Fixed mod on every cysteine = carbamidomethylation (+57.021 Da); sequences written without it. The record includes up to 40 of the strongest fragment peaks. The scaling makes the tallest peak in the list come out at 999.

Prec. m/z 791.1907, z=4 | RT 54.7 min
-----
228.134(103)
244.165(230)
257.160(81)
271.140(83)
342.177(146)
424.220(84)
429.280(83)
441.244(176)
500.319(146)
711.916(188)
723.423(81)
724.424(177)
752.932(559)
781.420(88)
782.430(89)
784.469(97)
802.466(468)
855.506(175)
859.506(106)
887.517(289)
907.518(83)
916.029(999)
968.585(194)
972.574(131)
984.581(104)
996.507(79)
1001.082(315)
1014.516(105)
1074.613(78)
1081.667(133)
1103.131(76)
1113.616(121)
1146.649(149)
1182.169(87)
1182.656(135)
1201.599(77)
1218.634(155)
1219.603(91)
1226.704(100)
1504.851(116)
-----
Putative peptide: AVGNVASTVASGFGLGGLVGGATHLLANAVAGKPK
Confidence in the match: 99%
Not ruled out: n/a
PTMs: none
Mass error: -0.6 ppm
Share of listed intensity explained: 84%
Protein match: Transmembrane protein (TGGT1_242820, S7URS8)
Species: Toxoplasma gondii
Peak identities:
  228.134 b3
  244.165 y2
  257.160 internal AGK
  271.140 internal VGN
  342.177 b4
  424.220 b5-NH3
  429.280 y4
  441.244 b5
  500.319 y5
  724.424 y15^2+
  752.932 y16^2+
  781.420 b9-H2O
  782.430 b9-H2O M+1
  784.469 y8
  802.466 y17^2+
  855.506 y9
  887.517 y19^2+
  907.518 y20-NH3^2+
  916.029 y20^2+
  968.585 y10
  972.574 y21^2+
  996.507 b12-H2O
  1001.082 y22^2+
  1014.516 b12
  1074.613 y23^2+
  1081.667 y11
  1103.131 y24^2+
  1146.649 y25^2+
  1182.169 y26^2+
  1201.599 b14-NH3
  1504.851 y16

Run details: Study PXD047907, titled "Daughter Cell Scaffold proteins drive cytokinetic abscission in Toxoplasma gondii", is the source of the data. Sample organism: Toxoplasma gondii GT1. Sample conditions: material: tachyzoites. Digest: trypsin. Mass spectrometer: Q Exactive.